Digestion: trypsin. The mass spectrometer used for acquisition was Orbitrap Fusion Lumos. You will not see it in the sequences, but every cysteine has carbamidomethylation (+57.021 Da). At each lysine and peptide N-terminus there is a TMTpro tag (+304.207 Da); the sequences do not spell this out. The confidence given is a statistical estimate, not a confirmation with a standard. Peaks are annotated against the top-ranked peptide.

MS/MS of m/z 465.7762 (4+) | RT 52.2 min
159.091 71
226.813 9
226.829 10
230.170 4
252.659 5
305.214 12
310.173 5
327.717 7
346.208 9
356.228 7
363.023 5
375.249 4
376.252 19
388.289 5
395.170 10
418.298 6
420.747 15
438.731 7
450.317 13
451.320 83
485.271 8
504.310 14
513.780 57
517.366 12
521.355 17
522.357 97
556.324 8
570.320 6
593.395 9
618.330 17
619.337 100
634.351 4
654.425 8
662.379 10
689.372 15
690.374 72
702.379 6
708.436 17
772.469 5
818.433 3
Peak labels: y(1) 451.320, y(2) 522.357, y(3) 593.395, b(1) 418.298, b(2) 517.366, b(3) 654.425, b(3)++ 327.717, b(4)++ 356.228, b(5)++ 420.747, b(6)++ 485.271, b(7)++ 513.780, b(8)++ 570.320, b(9)++ 634.351, whole tag 305.214
Proposed peptides:
* LVHGEEGLQAAK - very high
Elemental formula: C70[13C]14H140N18[15N]4O24
Monoisotopic mass: 1859.0762 Da
Mass error: -0.3 ppm
Bonds covered: 11 of 11
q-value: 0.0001
Neutral mass: 1859.076 Da